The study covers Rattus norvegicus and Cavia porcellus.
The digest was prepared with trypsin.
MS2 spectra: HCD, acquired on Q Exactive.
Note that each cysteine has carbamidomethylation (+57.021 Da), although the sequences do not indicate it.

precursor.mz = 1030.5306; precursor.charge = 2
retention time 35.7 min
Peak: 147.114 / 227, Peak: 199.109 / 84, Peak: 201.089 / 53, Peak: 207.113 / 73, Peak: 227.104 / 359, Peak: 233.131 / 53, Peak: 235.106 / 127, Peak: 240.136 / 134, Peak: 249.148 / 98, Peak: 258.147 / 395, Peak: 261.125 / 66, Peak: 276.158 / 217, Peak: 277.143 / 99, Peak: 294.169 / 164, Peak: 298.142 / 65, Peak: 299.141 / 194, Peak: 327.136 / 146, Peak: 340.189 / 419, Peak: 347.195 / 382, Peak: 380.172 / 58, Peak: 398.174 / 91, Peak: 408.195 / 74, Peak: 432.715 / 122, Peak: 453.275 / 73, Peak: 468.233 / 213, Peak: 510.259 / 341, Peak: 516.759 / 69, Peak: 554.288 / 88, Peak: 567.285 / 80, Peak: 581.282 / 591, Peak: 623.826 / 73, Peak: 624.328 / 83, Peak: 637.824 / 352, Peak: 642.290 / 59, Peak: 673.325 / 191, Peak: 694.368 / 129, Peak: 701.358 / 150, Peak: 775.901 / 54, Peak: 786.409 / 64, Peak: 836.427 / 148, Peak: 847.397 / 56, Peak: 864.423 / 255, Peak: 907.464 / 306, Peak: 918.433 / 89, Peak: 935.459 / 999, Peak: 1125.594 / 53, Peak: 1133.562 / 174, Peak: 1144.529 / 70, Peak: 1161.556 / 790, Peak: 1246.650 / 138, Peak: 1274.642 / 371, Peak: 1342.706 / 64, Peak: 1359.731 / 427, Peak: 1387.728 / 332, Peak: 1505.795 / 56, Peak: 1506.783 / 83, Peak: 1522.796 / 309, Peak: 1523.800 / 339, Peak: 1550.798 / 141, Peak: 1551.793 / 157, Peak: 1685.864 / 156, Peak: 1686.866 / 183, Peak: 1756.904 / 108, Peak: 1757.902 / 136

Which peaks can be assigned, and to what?
* 147.114 = y1 +K
* 276.158 = y2 +E
* 347.195 = y3 +A
* 510.259 = y4 +Y
* 673.325 = y5 +Y
* 786.409 = y6 +L
* 1125.594 = y9 +PEL
* 294.169 = b2 +RH
* 554.288 = b4 +PY
* 701.358 = b5 +F
* 864.423 = b6 +Y
* 935.459 = b7 +A
* 516.759 = b8++ +P
* 1161.556 = b9 +E
* 581.282 = b9++
* 1274.642 = b10 +L
* 637.824 = b10++
* 1387.728 = b11 +L
* 694.368 = b11++
* 1550.798 = b12 +Y
* 775.901 = b12++
* 258.147 = y2-H2O
* 277.143 = b2-NH3
* 847.397 = b6-NH3
* 918.433 = b7-NH3
* 1144.529 = b9-NH3
* 836.427 = a6
* 907.464 = a7
* 1133.562 = a9
* 1246.650 = a10
* 1359.731 = a11
* 1522.796 = a12
* 199.109 = internal PE-CO
* 201.089 = internal AE
* 227.104 = internal PE
* 233.131 = internal PY-CO
* 261.125 = internal PY
* 298.142 = internal APE
* 299.141 = internal YY-CO
* 327.136 = internal YY
* 340.189 = internal PEL
* 398.174 = internal YYA
* 408.195 = internal PYF
* 453.275 = internal PELL
* 1523.800 = a12 isotope
* 1551.793 = b12 isotope

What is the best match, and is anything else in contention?
- RHPYFYAPELLYYAEK (0.99)

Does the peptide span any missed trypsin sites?
The chain stayed uncut after R1, which makes 1.

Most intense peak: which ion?
The ion observed at m/z 935.459 is b7. It represents the first 7 residues (RHPYFYA), charge 1+.

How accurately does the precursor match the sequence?
By calculation the m/z is 1030.5175, which means an error of +12.8 ppm.